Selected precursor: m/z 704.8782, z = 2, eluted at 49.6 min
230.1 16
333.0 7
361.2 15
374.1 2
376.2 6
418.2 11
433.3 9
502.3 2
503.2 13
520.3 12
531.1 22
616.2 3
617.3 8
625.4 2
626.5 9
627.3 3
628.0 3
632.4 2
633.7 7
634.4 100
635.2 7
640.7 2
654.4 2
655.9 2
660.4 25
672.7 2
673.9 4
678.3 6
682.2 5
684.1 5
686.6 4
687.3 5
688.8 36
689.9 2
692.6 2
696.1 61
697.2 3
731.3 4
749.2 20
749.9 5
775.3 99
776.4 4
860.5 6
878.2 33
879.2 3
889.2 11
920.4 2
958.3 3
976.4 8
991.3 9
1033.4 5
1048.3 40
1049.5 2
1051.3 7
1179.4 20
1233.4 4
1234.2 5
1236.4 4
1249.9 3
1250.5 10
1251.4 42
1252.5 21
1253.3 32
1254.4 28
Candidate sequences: {"[+229.1629]-MGIEDNSGK[+229.1629]": "99%"}
PTMs: a TMT 6/10/11-plex tag on the N-terminus and a TMT 6/10/11-plex tag on K9
Elemental formula: C53[13C]8H103N13[15N]2O20S
Calculated mass: 1407.7434 Da
Share of listed intensity explained: 64%
Bonds covered: 8 of 8
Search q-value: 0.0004
From protein: Sucrase-isomaltase, intestinal (Sis, F8VQM5)
Taxon: Mus musculus
Neutral mass: 1407.742 Da
Identified fragments:
333.0 a1
361.2 b1
376.2 y1
418.2 b2
433.3 y2
502.3 y3-H2O
503.2 a3 or y3-NH3
520.3 y3
531.1 b3
616.2 y4-H2O
617.3 y4-NH3
634.4 y4
635.2 y4+i
660.4 b4
696.1 parent-H2O(2+)
731.3 y5-H2O
749.2 y5
775.3 b5
776.4 b5+i
860.5 y6-H2O
878.2 y6
879.2 y6+i
889.2 b6
958.3 b7-H2O
976.4 b7
991.3 y7
1033.4 b8
1048.3 y8
1049.5 y8+i

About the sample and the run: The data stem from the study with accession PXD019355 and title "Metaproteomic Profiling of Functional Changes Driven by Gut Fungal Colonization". Derived from Mus musculus. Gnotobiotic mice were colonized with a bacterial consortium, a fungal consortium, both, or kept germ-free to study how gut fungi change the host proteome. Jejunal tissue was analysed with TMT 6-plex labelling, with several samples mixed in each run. Conditions of this sample: material: jejunal tissue. Protein digestion was performed with trypsin. Instrument and fragmentation method: Orbitrap Fusion Lumos, CID. Fragment tolerance: 0.5 m/z.